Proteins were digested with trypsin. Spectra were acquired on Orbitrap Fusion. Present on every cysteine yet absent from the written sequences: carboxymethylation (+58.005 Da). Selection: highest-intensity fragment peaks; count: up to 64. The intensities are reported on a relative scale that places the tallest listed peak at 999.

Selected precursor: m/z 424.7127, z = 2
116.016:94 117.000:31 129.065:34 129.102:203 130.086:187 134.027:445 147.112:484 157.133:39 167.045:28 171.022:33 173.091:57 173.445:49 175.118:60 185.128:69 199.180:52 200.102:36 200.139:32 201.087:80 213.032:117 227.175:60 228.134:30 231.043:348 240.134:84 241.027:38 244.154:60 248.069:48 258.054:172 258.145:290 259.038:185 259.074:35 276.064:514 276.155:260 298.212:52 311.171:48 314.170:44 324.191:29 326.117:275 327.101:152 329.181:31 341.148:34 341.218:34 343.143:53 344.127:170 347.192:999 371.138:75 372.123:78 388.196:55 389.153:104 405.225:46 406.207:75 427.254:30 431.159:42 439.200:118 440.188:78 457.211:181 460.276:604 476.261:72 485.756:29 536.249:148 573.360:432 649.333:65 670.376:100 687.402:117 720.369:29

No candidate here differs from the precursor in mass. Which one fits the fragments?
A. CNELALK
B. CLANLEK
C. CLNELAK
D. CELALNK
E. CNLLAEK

It's E: CNLLAEK. Looking at matched b and y ions, we get 4 for A, 3 for B, 4 for C, 2 for D and 7 for E.

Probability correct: 99%
Fragment ions: 129.10 y1-H2O; 130.09 y1-NH3; 134.03 a1; 147.11 y1; 157.13 internal-LA-CO; 173.09 internal-AE-CO; 185.13 internal-LA; 199.18 internal-LL-CO; 200.14 internal-NL-CO; 201.09 internal-AE; 227.18 internal-LL; 228.13 internal-NL; 248.07 a2; 258.05 b2-H2O; 258.15 y2-H2O; 259.04 b2-NH3; 276.06 b2; 276.16 y2; 298.21 internal-LLA; 314.17 internal-LAE; 329.18 y3-H2O; 341.22 internal-NLL; 347.19 y3; 371.14 b3-H2O; 372.12 b3-NH3; 427.25 internal-LLAE; 460.28 y4; 573.36 y5; 670.38 y6-NH3; 687.40 y6
Probably mixed in: AGALCLSR (2+), giving 129.07 b2; 175.12 y1; 200.10 b3; 536.25 y4; 649.33 y5; 720.37 y6